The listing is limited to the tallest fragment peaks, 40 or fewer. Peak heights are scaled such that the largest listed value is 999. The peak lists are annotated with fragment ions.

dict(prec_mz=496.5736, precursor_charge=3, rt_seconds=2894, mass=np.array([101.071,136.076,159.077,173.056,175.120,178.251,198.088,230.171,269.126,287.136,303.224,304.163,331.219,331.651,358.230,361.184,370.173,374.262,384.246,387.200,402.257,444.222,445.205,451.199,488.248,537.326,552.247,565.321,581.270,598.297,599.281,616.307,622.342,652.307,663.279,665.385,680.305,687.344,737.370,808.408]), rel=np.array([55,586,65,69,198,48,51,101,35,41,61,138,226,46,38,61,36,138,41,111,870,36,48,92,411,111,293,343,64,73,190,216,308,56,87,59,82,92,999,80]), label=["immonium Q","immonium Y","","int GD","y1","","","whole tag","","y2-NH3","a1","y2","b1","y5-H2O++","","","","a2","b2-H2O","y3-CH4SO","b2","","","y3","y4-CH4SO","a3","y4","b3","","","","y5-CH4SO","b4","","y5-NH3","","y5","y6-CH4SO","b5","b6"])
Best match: [+229.1629]-TAYGDAQTM[+15.9949]ER
Confidence: 0.99
Also possible: none in contention
Modifications: a TMT 6/10/11-plex tag on the N-terminus and oxidation on M9; Chemical formula: C58[13C]4H99N16[15N]O23S; Monoisotopic mass: 1486.6925 Da; Error: +4.3 ppm; Intensity explained: 87%; Bonds covered: 10 of 10; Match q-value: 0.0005; Peptide ends: one end was not made by the enzyme; Order not fixed by the main ion series: none

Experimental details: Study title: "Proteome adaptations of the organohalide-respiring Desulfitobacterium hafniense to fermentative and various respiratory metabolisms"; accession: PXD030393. The specimen is from Desulfitobacterium hafniense DCB-2. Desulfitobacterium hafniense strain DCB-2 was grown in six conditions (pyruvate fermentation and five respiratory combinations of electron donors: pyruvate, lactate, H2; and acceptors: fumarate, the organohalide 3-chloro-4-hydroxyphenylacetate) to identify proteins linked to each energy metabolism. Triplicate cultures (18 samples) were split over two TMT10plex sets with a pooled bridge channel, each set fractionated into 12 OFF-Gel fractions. Sample details: strain: DCB-2; material: cells; extract: OFF-Gel peptide fraction; fraction: 01. The protein sample was treated with trypsin for digestion. Acquired on Orbitrap Fusion Lumos with HCD.